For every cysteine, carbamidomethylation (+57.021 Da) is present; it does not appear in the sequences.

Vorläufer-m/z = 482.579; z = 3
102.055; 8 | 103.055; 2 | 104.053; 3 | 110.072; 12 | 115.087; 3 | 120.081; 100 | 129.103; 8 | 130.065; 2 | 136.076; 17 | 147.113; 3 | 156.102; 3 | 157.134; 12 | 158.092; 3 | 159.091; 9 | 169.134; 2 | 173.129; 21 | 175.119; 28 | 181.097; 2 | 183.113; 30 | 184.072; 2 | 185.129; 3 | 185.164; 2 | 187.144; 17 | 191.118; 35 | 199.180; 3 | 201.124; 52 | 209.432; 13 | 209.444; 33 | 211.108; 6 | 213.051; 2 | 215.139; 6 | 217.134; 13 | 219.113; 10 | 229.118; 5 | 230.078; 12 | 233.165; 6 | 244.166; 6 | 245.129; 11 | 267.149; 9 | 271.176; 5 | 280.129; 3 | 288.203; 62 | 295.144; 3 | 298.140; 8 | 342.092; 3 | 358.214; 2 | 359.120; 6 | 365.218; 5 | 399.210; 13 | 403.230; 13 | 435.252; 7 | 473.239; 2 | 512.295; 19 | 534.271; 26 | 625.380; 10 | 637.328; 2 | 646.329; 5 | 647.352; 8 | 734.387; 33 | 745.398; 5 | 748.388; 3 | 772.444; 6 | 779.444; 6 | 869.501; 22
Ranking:
1. AFNDEPFILSHR 0.99
Mods: none | Formula: C66H96N18O19 | Calculated mass: 1444.7099 Da | Explained intensity: 36% | Cleavages seen: 7 of 11 | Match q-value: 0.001 | Protein: Peptidyl-prolyl cis-trans isomerase (BOX15_Mlig012324g1, A0A267GXI0) | Residues: 130-141 | Species: Macrostomum lignano | Neutral mass: 1444.715 Da
Peaks accounted for: 120.08: immonium F; 191.12: a2; 175.12: y1; 869.50: y7; 512.30: y4; 399.21: y3; 110.07: immonium H; 625.38: y5; 219.11: b2; 102.06: immonium E; 435.25: y7^2; 772.44: y6; 359.12: int(NDE); 158.09: y1-NH3; 358.21: int(PFI)

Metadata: The origin of the sample is Macrostomum lignano. Conditions of this sample: strain: DV1; material: tail tissue; extract: deglycosylated. Protein cleavage by trypsin. Note that the data were acquired on Q Exactive with HCD fragmentation.